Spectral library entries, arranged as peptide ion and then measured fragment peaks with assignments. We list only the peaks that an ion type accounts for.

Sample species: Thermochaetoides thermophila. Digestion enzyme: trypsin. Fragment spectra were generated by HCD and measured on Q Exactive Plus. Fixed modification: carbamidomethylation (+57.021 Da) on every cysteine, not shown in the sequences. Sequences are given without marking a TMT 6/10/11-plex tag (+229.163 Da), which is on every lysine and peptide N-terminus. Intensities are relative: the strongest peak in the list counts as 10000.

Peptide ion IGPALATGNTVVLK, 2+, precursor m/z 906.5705
226.12 : 621 (internal GPA); 230.17 : 10000 (intact tag); 315.26 : 3229 (a_1); 343.25 : 6684 (b_1); 359.25 : 336 (y_1-NH3); 376.27 : 6654 (y_1)
400.27 : 3314 (b_2); 489.36 : 5509 (y_2); 497.33 : 375 (b_3); 540.37 : 638 (a_4); 568.36 : 2125 (b_4); 588.43 : 3832 (y_3)
653.45 : 1647 (a_5); 681.45 : 3799 (b_5); 687.49 : 1497 (y_4); 706.93 : 403 (y_12++); 735.45 : 367 (y_13++); 735.95 : 571 (y_13++ M+1)
752.49 : 3114 (b_6); 788.54 : 867 (y_5); 853.53 : 1833 (b_7); 897.56 : 2507 (prec-H2O++); 898.06 : 3333 (prec-NH3++); 902.59 : 551 (y_6)
910.55 : 556 (b_8); 959.60 : 2963 (y_7); 1024.60 : 729 (b_9); 1060.65 : 3466 (y_8); 1107.64 : 365 (b_10-H2O); 1125.64 : 1372 (b_10)
1131.69 : 3990 (y_9); 1196.71 : 499 (a_11); 1206.71 : 528 (b_11-H2O); 1224.71 : 2363 (b_11); 1244.77 : 1501 (y_10); 1306.75 : 314 (b_12-NH3)
1323.78 : 2968 (b_12); 1412.87 : 2424 (y_12); 1436.86 : 2459 (b_13); 1451.87 : 626 (y_13-H2O); 1469.89 : 5218 (y_13)
Assignment confidence: confident

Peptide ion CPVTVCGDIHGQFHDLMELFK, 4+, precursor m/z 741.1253
110.07 : 2294 (Imm-H); 120.08 : 523 (Imm-F); 133.04 : 822 (Imm-C(cam)); 201.12 : 278 (internal VT); 230.17 : 1026 (intact tag); 253.09 : 518 (internal HD)
261.09 : 388 (internal ME); 323.14 : 272 (internal HGQ); 333.09 : 940 (internal CGD); 362.21 : 330 (a_1); 374.17 : 216 (internal LME); 376.27 : 4060 (y_1)
390.20 : 2140 (b_1); 400.16 : 351 (internal FHD); 470.21 : 319 (internal HGQF); 523.34 : 9077 (y_2); 558.32 : 344 (a_3); 586.32 : 1731 (b_3)
613.29 : 546 (b_14+++); 636.43 : 4976 (y_3); 651.63 : 10000 (b_15+++); 669.36 : 1417 (b_4-H2O); 684.84 : 822 (b_10++); 687.37 : 3574 (b_4)
689.33 : 1692 (b_16+++); 689.66 : 2515 (b_16+++ M+1); 713.35 : 473 (b_11++); 733.01 : 529 (b_17+++); 747.46 : 825 (y_4-H2O); 758.44 : 243 (a_5)
765.47 : 6128 (y_4); 768.43 : 280 (b_5-H2O); 776.02 : 1516 (b_18+++); 777.37 : 1699 (b_12++); 786.44 : 2742 (b_5); 797.42 : 609 (y_11++)
850.91 : 2229 (b_13++); 865.95 : 1453 (y_12++); 896.51 : 3657 (y_5); 919.43 : 505 (b_14++); 922.48 : 388 (y_13++); 946.46 : 420 (b_6)
968.43 : 222 (b_15-NH3++); 976.95 : 2142 (b_15++); 1008.52 : 511 (y_15++); 1009.60 : 1328 (y_6); 1033.49 : 807 (b_16++); 1079.52 : 220 (y_16-H2O++)
1088.53 : 753 (y_16++); 1099.01 : 318 (b_17++); 1118.51 : 3264 (b_8); 1124.62 : 1025 (y_7); 1163.52 : 478 (b_18++); 1188.58 : 285 (y_18++)
1231.60 : 1248 (b_9); 1261.67 : 430 (y_8)
Assignment confidence: confident